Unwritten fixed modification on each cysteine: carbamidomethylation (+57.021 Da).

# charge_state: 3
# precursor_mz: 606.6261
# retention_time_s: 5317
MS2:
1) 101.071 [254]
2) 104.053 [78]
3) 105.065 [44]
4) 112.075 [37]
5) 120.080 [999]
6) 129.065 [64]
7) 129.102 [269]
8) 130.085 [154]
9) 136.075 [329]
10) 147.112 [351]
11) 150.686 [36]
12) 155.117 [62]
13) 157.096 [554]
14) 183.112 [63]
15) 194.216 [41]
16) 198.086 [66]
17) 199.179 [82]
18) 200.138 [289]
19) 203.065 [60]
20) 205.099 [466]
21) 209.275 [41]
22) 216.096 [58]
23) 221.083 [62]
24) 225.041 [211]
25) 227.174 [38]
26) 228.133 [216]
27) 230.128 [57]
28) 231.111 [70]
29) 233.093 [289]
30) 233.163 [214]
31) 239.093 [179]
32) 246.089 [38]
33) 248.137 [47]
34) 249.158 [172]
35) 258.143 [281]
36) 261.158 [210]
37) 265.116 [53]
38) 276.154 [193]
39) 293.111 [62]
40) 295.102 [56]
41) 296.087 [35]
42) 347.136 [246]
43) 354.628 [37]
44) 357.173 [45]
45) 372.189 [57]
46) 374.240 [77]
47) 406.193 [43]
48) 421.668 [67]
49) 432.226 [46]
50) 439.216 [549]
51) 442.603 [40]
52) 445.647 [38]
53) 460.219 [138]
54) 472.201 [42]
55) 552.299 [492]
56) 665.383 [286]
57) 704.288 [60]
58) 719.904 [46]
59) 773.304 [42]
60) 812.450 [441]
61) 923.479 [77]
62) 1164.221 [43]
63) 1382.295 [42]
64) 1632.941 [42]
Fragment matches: 120.080: imm(F); 439.216: y3; 552.299: y4; 205.099: a2; 812.450: y6; 147.112: y1; 136.075: imm(Y); 200.138: NL-CO internal; 233.093: b2; 665.383: y5; 258.143: y2-H2O; 129.102: y1-H2O; 101.071: imm(Q); 347.136: b3; 228.133: NL internal; 233.163: FI-CO internal; 261.158: FI internal; 276.154: y2; 130.085: y1-NH3; 460.219: b4; 199.179: IL-CO internal; 104.053: imm(M); 374.240: FIL internal; 923.479: y7-NH3; 198.086: SQ-H2O internal; 293.111: YE internal; 704.288: b6; 203.065: DS internal; 216.096: SQ internal; 265.116: YE-CO internal; 432.226: a4; 357.173: NLE internal; 406.193: LYE internal; 773.304: b7-H2O; 472.201: NLED internal; 246.089: MN internal; 227.174: IL internal
Putative peptide: TMNLEDSSQFILYEK
Probability: 0.99
Could also be: none
Mods: none; Chemical formula: C80H124N18O28S; Calculated monoisotopic mass: 1816.8553 Da; Backbone bonds with an ion: 10 of 14; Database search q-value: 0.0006; Organism: Brugia malayi; Residues whose order the peaks leave open: T1-M2, E5-D6, S7-Q9

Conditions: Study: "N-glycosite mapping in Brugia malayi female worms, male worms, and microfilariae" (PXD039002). The biological source of the sample is Brugia malayi. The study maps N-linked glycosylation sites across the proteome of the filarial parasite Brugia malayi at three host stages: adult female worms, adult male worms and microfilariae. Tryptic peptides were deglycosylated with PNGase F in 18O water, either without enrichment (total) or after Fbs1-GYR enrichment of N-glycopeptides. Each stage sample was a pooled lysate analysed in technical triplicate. Conditions of this sample: material: whole worms; time: adult female; treatment: PNGase F deglycosylation in 18O water; extract: total tryptic peptides (no enrichment). Proteins were digested with trypsin. How were the spectra acquired? On Q Exactive, using HCD.